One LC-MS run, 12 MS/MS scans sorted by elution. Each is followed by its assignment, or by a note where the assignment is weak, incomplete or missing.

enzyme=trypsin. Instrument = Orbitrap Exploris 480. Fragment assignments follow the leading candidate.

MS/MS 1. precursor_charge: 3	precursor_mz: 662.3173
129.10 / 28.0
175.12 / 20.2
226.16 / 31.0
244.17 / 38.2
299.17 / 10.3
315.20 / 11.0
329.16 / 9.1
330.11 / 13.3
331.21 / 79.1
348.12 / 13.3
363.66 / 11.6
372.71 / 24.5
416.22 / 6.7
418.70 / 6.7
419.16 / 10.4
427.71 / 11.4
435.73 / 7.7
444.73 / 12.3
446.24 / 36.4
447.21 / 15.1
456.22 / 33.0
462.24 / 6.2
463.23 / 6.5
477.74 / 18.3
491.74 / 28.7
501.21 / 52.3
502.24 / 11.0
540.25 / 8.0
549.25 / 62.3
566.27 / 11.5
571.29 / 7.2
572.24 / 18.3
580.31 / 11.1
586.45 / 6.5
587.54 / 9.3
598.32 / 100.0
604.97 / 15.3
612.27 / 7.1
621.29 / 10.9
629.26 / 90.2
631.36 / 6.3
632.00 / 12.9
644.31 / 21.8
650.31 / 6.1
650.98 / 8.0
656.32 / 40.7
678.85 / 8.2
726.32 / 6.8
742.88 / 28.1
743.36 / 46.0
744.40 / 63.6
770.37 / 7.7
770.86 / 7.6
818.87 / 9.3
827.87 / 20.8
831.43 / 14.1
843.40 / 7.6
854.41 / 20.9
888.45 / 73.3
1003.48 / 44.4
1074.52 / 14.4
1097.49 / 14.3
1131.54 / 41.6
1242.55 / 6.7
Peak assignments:
| m/z | ion |
|---|---|
| 175.12 | y1 |
| 831.43 | y8 |
| 416.22 | y8++ |
| 888.45 | y9 |
| 444.73 | y9++ |
| 1003.48 | y10 |
| 502.24 | y10++ |
| 1131.54 | y11 |
| 566.27 | y11++ |
| 604.97 | y19+++ |
| 1097.49 | b12 |
| 435.73 | y9-H2O++ |
| 656.32 | p-H2O+++ |
First choice: GDPGLSGVNGQDGVKGDSGP[Oxidation]R
Confidence in the match: 35%
Also possible: something else, 65%

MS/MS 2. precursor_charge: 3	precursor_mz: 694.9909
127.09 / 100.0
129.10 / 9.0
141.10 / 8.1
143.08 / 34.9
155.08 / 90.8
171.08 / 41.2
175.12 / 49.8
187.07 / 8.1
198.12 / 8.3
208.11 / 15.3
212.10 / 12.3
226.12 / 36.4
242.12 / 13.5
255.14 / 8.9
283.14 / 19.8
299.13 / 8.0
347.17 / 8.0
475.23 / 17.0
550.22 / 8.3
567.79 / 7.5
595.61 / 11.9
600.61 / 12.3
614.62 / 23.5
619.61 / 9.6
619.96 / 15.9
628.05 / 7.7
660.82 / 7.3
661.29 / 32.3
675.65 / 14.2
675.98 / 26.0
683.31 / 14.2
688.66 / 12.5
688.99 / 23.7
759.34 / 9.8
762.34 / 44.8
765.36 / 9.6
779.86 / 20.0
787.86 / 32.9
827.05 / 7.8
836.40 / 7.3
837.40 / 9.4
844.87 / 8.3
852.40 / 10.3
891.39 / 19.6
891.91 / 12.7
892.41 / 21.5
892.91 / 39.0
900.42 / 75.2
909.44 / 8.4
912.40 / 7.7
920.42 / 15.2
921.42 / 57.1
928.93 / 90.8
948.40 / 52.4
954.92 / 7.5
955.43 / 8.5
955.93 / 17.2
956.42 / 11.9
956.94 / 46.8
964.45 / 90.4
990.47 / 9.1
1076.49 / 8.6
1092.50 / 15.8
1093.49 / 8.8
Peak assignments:
| m/z | ion |
|---|---|
| 175.12 | y1 |
| 955.43 | y7 |
| 1092.50 | y8 |
| 964.45 | y17++ |
| 675.65 | y18+++ |
| 155.08 | b2 |
| 242.12 | b3 |
| 990.47 | b11 |
| 955.93 | y17-NH3++ |
| 127.09 | a2 |
| 688.66 | p-H2O+++ |
| 688.99 | p-NH3+++ |
| 675.98 | y18+++ iso1 |
First choice: GPSPVHVGSGDHDYC[Carbamidomethyl]VRSR selected as M+1
Confidence in the match: 45%
Also possible: something else, 55%

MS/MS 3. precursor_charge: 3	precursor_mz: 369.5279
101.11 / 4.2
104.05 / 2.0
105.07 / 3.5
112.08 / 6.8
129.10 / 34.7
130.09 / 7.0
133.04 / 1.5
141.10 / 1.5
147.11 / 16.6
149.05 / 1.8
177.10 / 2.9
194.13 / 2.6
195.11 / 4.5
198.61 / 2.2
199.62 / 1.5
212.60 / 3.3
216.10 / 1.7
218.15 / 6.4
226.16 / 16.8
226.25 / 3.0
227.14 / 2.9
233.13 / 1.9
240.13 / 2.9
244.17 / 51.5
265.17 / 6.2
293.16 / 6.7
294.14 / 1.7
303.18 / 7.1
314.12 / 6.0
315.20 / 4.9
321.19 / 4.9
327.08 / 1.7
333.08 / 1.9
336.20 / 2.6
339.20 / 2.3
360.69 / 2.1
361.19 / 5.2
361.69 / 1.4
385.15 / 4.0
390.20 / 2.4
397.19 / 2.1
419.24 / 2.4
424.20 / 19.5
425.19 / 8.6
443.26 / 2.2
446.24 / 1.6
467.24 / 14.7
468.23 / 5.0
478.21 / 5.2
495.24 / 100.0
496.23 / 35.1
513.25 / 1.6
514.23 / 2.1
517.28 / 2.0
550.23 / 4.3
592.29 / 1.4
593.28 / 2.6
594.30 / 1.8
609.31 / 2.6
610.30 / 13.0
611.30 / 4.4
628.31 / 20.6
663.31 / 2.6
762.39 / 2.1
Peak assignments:
| m/z | ion |
|---|---|
| 147.11 | y1 |
| 218.15 | y2 |
| 390.20 | y4 |
| 550.23 | y5 |
| 663.31 | y6 |
| 762.39 | y7 |
| 216.10 | b2 |
| 443.26 | b4 |
| 129.10 | y1-H2O |
| 130.09 | y1-NH3 |
| 101.11 | immonium K |
| 133.04 | immonium C(cam) |
First choice: SQKVIC[Carbamidomethyl]GDAK selected as M+1
Confidence in the match: 90%
Molecular formula: C45H80N14O16S | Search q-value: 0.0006 | Order not shown by the fragments: S1-Q2, G7-D8

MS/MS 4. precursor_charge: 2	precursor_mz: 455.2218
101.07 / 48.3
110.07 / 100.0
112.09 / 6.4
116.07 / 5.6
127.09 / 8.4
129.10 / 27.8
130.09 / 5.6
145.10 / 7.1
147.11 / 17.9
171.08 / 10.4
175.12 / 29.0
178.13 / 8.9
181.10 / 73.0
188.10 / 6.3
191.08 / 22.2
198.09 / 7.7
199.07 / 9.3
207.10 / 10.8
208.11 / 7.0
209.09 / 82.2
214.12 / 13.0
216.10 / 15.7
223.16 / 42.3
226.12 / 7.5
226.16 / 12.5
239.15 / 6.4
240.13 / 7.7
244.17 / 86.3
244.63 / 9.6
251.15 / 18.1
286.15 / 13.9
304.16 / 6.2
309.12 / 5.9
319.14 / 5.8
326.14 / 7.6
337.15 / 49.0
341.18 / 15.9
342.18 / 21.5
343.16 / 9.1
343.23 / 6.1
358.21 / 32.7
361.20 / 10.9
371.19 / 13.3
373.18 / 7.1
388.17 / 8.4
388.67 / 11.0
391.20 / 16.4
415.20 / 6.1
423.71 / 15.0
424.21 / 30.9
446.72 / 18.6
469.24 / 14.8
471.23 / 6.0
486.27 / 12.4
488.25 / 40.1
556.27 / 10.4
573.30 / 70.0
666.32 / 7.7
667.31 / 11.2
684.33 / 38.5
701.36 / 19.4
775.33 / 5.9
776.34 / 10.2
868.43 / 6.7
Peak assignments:
| m/z | ion |
|---|---|
| 147.11 | y1 |
| 244.17 | y2 |
| 358.21 | y3 |
| 486.27 | y4 |
| 573.30 | y5 |
| 684.33 | y6 |
| 391.20 | y7++ |
| 226.12 | b2 |
| 337.15 | b3 |
| 129.10 | y1-H2O |
| 130.09 | y1-NH3 |
| 226.16 | y2-H2O |
| 341.18 | y3-NH3 |
| 469.24 | y4-NH3 |
| 556.27 | y5-NH3 |
| 666.32 | y6-H2O |
| 208.11 | b2-H2O |
| 209.09 | b2-NH3 |
| 319.14 | b3-H2O |
| 101.07 | a1 |
| 446.72 | p-NH3++ |
| 171.08 | int. Q[Ammonia-loss]S-CO |
| 188.10 | int. SQ-CO |
| 198.09 | int. SQ-H2O |
| 199.07 | int. Q[Ammonia-loss]S |
| 216.10 | int. SQ |
First choice: QPQ[Ammonia-loss]SQNPK
Confidence in the match: 40%
Also possible: something else, 60%

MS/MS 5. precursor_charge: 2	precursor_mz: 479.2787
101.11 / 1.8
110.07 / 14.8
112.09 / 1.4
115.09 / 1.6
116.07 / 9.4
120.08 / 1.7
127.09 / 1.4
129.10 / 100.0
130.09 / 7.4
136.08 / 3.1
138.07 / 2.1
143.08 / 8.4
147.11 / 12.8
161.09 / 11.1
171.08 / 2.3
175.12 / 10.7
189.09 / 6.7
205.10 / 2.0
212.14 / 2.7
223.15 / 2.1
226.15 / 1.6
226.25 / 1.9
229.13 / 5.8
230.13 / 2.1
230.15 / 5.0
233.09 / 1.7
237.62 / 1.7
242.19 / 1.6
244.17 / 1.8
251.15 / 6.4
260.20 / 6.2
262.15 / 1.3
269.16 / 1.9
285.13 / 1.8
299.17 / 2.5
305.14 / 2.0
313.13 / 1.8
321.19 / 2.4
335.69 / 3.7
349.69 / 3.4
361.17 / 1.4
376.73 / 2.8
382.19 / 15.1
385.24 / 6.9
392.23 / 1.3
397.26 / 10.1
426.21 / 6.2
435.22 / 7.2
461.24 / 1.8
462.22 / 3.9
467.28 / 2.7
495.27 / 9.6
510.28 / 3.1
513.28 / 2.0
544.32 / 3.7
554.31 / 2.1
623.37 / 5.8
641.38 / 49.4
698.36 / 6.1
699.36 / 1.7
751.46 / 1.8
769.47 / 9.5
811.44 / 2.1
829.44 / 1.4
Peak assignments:
| m/z | ion |
|---|---|
| 147.11 | y1 |
| 260.20 | y2 |
| 397.26 | y3 |
| 544.32 | y4 |
| 641.38 | y5 |
| 321.19 | y5++ |
| 769.47 | y6 |
| 385.24 | y6++ |
| 189.09 | b2 |
| 698.36 | b6 |
| 349.69 | b6++ |
| 811.44 | b7 |
| 129.10 | y1-H2O |
| 130.09 | y1-NH3 |
| 242.19 | y2-H2O |
| 376.73 | y6-NH3++ |
| 171.08 | b2-H2O |
| 299.17 | b3-H2O |
| 161.09 | a2 |
| 382.19 | int. PFH |
| 495.27 | int. PFHL |
| 510.28 | int. KPFH |
| 101.11 | immonium K |
| 110.07 | immonium H |
| 120.08 | immonium F |
First choice: STKPFHLK
Confidence in the match: 99%
Molecular formula: C45H72N12O11 | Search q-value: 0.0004 | Order not shown by the fragments: S1-T2

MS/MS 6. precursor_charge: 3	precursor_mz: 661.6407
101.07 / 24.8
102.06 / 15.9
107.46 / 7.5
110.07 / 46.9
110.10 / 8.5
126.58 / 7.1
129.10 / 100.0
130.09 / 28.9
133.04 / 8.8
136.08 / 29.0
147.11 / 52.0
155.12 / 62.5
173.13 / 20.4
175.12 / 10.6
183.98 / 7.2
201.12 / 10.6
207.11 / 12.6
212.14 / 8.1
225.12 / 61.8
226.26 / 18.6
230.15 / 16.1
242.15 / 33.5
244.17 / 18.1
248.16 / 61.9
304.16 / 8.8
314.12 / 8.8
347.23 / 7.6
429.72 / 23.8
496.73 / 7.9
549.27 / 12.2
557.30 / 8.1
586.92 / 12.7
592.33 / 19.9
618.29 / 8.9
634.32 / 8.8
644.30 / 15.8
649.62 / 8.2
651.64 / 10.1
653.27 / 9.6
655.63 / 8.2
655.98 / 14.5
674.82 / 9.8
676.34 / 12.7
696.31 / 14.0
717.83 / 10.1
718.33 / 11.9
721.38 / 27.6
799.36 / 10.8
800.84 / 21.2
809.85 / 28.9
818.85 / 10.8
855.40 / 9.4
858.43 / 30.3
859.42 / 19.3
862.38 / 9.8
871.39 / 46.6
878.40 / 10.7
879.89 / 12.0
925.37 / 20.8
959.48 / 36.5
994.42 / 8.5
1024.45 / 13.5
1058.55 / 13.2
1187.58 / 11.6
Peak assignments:
| m/z | ion |
|---|---|
| 147.11 | y1 |
| 248.16 | y2 |
| 347.23 | y3 |
| 592.33 | y6 |
| 721.38 | y7 |
| 858.43 | y8 |
| 429.72 | y8++ |
| 959.48 | y9 |
| 1058.55 | y10 |
| 717.83 | y13++ |
| 799.36 | y14++ |
| 871.39 | y16++ |
| 242.15 | b2 |
| 549.27 | b5 |
| 925.37 | b8 |
| 696.31 | b12++ |
| 818.85 | b15++ |
| 129.10 | y1-H2O |
| 130.09 | y1-NH3 |
| 230.15 | y2-H2O |
| 862.38 | y16-H2O++ |
| 225.12 | b2-NH3 |
| 618.29 | b6-H2O |
| 809.85 | b15-H2O++ |
| 173.13 | int. VT-CO |
| 201.12 | int. VT |
| 102.06 | immonium E |
| 110.07 | immonium H |
| 133.04 | immonium C(cam) |
| 136.08 | immonium Y |
| 718.33 | y13++ iso1 |
First choice: [Delta:H(2)C(2)]-SKGSYSC[Carbamidomethyl]EVTHEGSTVTK
Confidence in the match: 80%
Also possible: something else, 20%

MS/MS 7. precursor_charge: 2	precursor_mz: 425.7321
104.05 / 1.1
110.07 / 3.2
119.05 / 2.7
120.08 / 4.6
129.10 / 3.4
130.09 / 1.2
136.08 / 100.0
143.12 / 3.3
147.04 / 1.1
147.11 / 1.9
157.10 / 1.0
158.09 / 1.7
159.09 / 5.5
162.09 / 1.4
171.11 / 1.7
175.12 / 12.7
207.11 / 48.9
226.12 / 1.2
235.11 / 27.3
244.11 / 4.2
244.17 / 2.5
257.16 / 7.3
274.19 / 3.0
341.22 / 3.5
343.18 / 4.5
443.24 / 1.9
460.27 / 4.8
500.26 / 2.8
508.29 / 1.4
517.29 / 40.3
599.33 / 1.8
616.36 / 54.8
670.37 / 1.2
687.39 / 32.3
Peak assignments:
| m/z | ion |
|---|---|
| 175.12 | y1 |
| 274.19 | y2 |
| 460.27 | y3 |
| 517.29 | y4 |
| 616.36 | y5 |
| 687.39 | y6 |
| 235.11 | b2 |
| 158.09 | y1-NH3 |
| 257.16 | y2-NH3 |
| 443.24 | y3-NH3 |
| 500.26 | y4-NH3 |
| 599.33 | y5-NH3 |
| 670.37 | y6-NH3 |
| 207.11 | a2 |
| 129.10 | int. VG-CO |
| 143.12 | int. AV-CO |
| 157.10 | int. VG |
| 171.11 | int. AV |
| 244.11 | int. GW |
| 343.18 | int. VGW |
| 136.08 | immonium Y |
| 159.09 | immonium W |
First choice: YAVGWVR
Confidence in the match: 99%
Molecular formula: C41H59N11O9 | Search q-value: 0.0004 | Order not shown by the fragments: none

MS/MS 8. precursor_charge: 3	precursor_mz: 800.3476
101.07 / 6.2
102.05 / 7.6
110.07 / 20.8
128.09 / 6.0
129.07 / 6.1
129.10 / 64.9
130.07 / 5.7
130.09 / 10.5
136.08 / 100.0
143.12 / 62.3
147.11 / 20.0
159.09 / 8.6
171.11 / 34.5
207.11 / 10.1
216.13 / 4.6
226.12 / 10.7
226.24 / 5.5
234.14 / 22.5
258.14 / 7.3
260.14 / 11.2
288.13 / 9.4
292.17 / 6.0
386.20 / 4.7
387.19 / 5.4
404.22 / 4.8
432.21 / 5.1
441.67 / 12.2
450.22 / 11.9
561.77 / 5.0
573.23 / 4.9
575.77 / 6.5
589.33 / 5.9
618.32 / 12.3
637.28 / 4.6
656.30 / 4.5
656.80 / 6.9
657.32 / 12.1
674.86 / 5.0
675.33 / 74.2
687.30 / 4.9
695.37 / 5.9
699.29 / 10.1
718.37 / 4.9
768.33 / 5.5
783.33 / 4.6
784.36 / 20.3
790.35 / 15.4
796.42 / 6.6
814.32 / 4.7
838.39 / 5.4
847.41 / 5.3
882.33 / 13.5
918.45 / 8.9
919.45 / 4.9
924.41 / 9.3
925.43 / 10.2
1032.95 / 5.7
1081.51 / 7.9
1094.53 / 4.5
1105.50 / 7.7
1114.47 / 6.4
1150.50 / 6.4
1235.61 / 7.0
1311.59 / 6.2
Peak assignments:
| m/z | ion |
|---|---|
| 147.11 | y1 |
| 234.14 | y2 |
| 450.22 | y4 |
| 675.33 | y7 |
| 790.35 | y8 |
| 918.45 | y9 |
| 1081.51 | y10 |
| 1311.59 | y12 |
| 656.30 | y12++ |
| 171.11 | b2 |
| 129.10 | y1-H2O |
| 130.09 | y1-NH3 |
| 216.13 | y2-H2O |
| 432.21 | y4-H2O |
| 657.32 | y7-H2O |
| 143.12 | a2 |
| 101.07 | int. GA-CO |
| 129.07 | int. GA |
| 226.12 | int. PGA |
| 258.14 | int. GVT |
| 260.14 | int. TW-CO |
| 288.13 | int. TW |
| 292.17 | int. YK |
| 102.05 | immonium E |
| 136.08 | immonium Y |
| 159.09 | immonium W |
| 656.80 | y12++ iso1 |
First choice: VAYGDDGVTWTEYKDPGASESK, carrying an aluminium ion in place of three protons (+23.958 Da) at an undetermined site
Confidence in the match: 40%
Also possible: something else, 60%

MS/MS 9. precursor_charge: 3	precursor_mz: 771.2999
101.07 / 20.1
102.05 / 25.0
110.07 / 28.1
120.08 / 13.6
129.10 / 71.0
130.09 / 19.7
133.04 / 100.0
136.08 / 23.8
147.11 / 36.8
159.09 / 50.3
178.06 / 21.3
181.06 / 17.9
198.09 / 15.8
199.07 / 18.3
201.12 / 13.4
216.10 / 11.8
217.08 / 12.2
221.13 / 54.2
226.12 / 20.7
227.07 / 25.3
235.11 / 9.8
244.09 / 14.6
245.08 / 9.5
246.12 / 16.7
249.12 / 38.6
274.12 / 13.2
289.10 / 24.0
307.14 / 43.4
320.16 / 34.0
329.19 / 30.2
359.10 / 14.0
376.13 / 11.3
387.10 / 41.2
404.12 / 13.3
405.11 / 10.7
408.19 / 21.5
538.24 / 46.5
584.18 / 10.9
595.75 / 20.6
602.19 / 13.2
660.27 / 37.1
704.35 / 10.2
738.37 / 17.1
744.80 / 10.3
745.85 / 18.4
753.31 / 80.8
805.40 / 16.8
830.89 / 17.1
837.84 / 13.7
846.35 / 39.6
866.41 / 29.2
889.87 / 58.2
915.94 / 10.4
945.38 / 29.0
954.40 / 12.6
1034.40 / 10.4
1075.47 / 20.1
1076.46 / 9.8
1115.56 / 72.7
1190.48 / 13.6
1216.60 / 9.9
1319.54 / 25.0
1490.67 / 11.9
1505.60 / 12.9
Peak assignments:
| m/z | ion |
|---|---|
| 147.11 | y1 |
| 307.14 | y2 |
| 408.19 | y3 |
| 1075.47 | y8 |
| 538.24 | y8++ |
| 1190.48 | y9 |
| 595.75 | y9++ |
| 1319.54 | y10 |
| 660.27 | y10++ |
| 1505.60 | y11 |
| 753.31 | y11++ |
| 846.35 | y12++ |
| 889.87 | y13++ |
| 245.08 | b2 |
| 405.11 | b3 |
| 129.10 | y1-H2O |
| 130.09 | y1-NH3 |
| 744.80 | y11-NH3++ |
| 837.84 | y12-NH3++ |
| 945.38 | y14-NH3++ |
| 227.07 | b2-H2O |
| 387.10 | b3-H2O |
| 602.19 | b5-H2O |
| 102.05 | a1 |
| 217.08 | a2 |
| 198.09 | int. QS-H2O |
| 216.10 | int. QS |
| 246.12 | int. SW-CO |
| 274.12 | int. SW |
| 289.10 | int. C[Carbamidomethyl]Q |
| 376.13 | int. C[Carbamidomethyl]QS |
| 404.12 | int. DC[Carbamidomethyl]Q |
| 101.07 | immonium Q |
| 133.04 | immonium C(cam) |
| 136.08 | immonium Y |
| 159.09 | immonium W |
First choice: EDC[Carbamidomethyl]QSWWEDC[Carbamidomethyl]RTSYTC[Carbamidomethyl]K selected as M+1
Confidence in the match: 98%
Molecular formula: C95H135N27O35S3 | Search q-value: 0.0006 | Order not shown by the fragments: E1-D2, C10-Y14

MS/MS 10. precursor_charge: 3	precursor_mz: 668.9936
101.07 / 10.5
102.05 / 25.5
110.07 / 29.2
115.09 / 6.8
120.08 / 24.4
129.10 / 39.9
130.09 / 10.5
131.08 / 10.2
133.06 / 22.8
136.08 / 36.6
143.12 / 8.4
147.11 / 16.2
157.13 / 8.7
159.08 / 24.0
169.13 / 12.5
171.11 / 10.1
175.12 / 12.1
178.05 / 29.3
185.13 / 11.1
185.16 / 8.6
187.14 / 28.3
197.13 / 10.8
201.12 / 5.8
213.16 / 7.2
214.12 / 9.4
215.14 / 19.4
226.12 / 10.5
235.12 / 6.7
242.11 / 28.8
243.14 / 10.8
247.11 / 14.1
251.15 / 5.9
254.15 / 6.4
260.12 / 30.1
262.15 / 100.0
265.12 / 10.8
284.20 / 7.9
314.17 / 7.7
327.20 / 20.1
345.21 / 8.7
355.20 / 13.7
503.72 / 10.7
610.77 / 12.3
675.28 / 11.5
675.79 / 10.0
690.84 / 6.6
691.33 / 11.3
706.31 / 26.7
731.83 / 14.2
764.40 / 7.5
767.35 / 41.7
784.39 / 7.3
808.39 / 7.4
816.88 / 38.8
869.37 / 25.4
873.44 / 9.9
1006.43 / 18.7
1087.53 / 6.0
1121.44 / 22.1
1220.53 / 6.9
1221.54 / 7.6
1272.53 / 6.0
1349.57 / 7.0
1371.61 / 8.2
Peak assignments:
| m/z | ion |
|---|---|
| 175.12 | y1 |
| 262.15 | y2 |
| 706.31 | y7 |
| 869.37 | y8 |
| 1006.43 | y9 |
| 503.72 | y9++ |
| 1121.44 | y10 |
| 1220.53 | y11 |
| 610.77 | y11++ |
| 1349.57 | y12 |
| 675.28 | y12++ |
| 731.83 | y13++ |
| 767.35 | y14++ |
| 816.88 | y15++ |
| 873.44 | y16++ |
| 159.08 | b2 |
| 260.12 | b3 |
| 242.11 | b3-H2O |
| 355.20 | b4-H2O |
| 131.08 | a2 |
| 143.12 | int. VA-CO |
| 157.13 | int. AL-CO |
| 171.11 | int. VA |
| 185.13 | int. AL |
| 185.16 | int. IV-CO |
| 187.14 | int. TI-CO |
| 197.13 | int. TI-H2O |
| 213.16 | int. IV |
| 215.14 | int. TI |
| 284.20 | int. IVA |
| 314.17 | int. ALE |
| 102.05 | immonium E |
| 110.07 | immonium H |
| 136.08 | immonium Y |
| 1221.54 | y11 iso1 |
First choice: TGTIVALEVDHYSNAGN[Deamidated]SR
Confidence in the match: 90%
Also possible: TGTIVALEVDHYSN[Deamidated]AGNSR, 5%
Molecular formula: C84H133N25O32 | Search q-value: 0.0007 | Order not shown by the fragments: T1-G2, S13-N17

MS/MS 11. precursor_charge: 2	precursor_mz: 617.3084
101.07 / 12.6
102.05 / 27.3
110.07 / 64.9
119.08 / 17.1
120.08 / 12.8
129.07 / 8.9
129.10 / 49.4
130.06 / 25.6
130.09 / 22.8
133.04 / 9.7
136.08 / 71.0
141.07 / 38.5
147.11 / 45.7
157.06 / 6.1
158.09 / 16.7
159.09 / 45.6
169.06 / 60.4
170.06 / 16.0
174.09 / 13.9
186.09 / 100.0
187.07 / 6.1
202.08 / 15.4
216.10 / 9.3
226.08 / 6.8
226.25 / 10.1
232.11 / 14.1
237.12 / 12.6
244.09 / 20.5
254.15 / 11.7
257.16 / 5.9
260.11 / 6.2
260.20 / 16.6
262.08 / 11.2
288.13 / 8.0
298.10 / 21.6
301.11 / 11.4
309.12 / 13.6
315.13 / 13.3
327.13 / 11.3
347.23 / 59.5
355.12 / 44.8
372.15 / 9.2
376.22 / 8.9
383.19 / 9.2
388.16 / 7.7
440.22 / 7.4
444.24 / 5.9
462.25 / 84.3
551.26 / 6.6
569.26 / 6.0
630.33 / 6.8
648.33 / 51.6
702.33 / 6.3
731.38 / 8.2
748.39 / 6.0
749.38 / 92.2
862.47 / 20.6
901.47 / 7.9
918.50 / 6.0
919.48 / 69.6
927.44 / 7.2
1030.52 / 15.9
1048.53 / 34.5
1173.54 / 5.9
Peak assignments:
| m/z | ion |
|---|---|
| 147.11 | y1 |
| 260.20 | y2 |
| 347.23 | y3 |
| 462.25 | y4 |
| 648.33 | y5 |
| 749.38 | y6 |
| 862.47 | y7 |
| 919.48 | y8 |
| 1048.53 | y9 |
| 186.09 | b2 |
| 315.13 | b3 |
| 372.15 | b4 |
| 129.10 | y1-H2O |
| 130.09 | y1-NH3 |
| 444.24 | y4-H2O |
| 630.33 | y5-H2O |
| 901.47 | y8-H2O |
| 1030.52 | y9-H2O |
| 169.06 | b2-NH3 |
| 298.10 | b3-NH3 |
| 355.12 | b4-NH3 |
| 158.09 | a2 |
| 187.07 | int. EG |
| 216.10 | int. NE-CO |
| 226.08 | int. NE-H2O |
| 244.09 | int. NE |
| 288.13 | int. TW |
| 301.11 | int. NEG |
| 102.05 | immonium E |
| 159.09 | immonium W |
First choice: ANEGLTWN[Deamidated]SLK
Confidence in the match: 99%
Molecular formula: C54H84N14O19 | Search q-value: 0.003 | Order not shown by the fragments: A1-N2

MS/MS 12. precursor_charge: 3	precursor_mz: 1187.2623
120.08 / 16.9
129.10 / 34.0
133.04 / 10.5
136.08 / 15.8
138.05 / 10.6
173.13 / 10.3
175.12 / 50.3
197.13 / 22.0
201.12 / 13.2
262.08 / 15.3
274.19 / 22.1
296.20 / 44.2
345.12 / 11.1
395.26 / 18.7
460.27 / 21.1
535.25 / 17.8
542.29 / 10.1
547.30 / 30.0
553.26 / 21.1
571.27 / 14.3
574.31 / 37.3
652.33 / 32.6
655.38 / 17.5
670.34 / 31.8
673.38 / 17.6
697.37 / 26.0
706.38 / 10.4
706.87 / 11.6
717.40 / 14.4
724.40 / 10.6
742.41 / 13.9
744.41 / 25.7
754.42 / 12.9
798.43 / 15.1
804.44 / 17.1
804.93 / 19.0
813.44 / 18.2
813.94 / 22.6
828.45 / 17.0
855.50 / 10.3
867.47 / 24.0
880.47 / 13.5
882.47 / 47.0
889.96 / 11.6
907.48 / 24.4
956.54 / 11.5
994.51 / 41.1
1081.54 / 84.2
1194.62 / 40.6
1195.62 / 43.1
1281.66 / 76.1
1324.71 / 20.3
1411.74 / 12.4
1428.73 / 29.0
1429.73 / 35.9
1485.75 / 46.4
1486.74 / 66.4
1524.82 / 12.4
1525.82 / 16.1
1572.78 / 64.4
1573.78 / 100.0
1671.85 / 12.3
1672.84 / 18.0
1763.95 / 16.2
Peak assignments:
| m/z | ion |
|---|---|
| 175.12 | y1 |
| 274.19 | y2 |
| 460.27 | y3 |
| 1195.62 | y10 |
| 1429.73 | y12 |
| 1486.74 | y13 |
| 1573.78 | y14 |
| 1672.84 | y15 |
| 1671.85 | y31++ |
| 571.27 | b6 |
| 670.34 | b7 |
| 798.43 | b8 |
| 1324.71 | b13 |
| 1411.74 | b14 |
| 706.38 | b14++ |
| 1524.82 | b15 |
| 813.44 | b16++ |
| 1485.75 | y27-H2O++ |
| 553.26 | b6-H2O |
| 652.33 | b7-H2O |
| 697.37 | b14-H2O++ |
| 804.44 | b16-H2O++ |
| 804.93 | b16-NH3++ |
| 173.13 | int. SL-CO |
| 201.12 | int. SL |
| 262.08 | int. TC[Carbamidomethyl] |
| 120.08 | immonium F |
| 133.04 | immonium C(cam) |
| 136.08 | immonium Y |
| 813.94 | b16++ iso1 |
| 1525.82 | b15 iso1 |
First choice: ESGPSLVKPSQTLSLTC[Carbamidomethyl]TVSGFSLSSYAVDWVR selected as M+1
Confidence in the match: 99%
Molecular formula: C157H248N40O52S | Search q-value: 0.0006 | Order not shown by the fragments: E1-S2, G3-L6, P9-L13, C17-T18, F22-S23, L24-D30